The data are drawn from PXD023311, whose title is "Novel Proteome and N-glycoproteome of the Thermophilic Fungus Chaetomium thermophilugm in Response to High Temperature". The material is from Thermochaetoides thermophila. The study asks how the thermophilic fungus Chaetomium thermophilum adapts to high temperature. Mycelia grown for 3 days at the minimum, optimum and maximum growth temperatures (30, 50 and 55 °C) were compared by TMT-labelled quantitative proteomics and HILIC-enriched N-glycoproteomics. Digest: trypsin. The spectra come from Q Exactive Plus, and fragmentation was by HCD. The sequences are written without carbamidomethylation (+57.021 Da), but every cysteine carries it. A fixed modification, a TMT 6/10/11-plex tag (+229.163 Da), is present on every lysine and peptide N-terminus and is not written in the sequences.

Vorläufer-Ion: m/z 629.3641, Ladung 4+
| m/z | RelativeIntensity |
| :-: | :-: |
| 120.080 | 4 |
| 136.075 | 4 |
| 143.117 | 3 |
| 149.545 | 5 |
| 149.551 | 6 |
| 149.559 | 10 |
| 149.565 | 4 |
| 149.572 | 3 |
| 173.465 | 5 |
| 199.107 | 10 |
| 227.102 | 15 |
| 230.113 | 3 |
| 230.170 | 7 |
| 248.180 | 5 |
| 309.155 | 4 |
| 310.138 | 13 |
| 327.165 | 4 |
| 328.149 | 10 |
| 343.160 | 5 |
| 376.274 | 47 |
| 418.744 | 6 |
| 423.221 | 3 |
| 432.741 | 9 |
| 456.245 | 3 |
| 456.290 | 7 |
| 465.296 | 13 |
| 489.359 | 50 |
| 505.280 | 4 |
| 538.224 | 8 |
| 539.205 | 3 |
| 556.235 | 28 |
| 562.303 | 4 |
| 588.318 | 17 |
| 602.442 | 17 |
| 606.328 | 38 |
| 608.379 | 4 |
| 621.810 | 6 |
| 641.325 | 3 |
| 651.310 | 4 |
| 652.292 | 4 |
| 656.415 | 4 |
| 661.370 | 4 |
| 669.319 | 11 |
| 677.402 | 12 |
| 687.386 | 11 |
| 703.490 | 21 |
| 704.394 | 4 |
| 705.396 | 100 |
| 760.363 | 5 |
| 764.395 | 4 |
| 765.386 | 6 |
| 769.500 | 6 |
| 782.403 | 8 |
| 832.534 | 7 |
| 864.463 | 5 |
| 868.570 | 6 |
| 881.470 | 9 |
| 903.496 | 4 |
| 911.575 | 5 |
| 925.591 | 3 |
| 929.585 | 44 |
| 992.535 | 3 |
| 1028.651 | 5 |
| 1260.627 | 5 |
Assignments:
- 199.107: int. PT
- 227.102: int. PE
- 230.113: int. TQ
- 230.170: cleaved tag
- 309.155: int. PTQ-H2O
- 310.138: int. PET-H2O
- 327.165: int. PTQ
- 328.149: int. PET
- 343.160: int. NDI
- 376.274: y1
- 456.245: int. NDIL
- 456.290: y6-H2O(2+)
- 465.296: y6(2+)
- 489.359: y2
- 505.280: b3
- 556.235: int. PTQND
- 588.318: b4-H2O
- 602.442: y3
- 606.328: b4
- 669.319: int. PTQNDI
- 677.402: a5
- 687.386: b5-H2O
- 703.490: y4
- 705.396: b5
- 832.534: y5
- 903.496: b7
- 911.575: y6-H2O
- 929.585: y6
- 1028.651: y7
- 1260.627: b10
Proposed peptide: SSTTVPTQNDILVPETLLK (prob. 0.99)
Modified residues: only the fixed ones
Elemental formula: C106[13C]8H194N24[15N]2O36
Backbone bonds with an ion: 12 of 18
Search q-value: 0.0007
Organism: Chaetomium thermophilum
Residues the ladder does not order: S1-T3, P6-T7, Q8-D10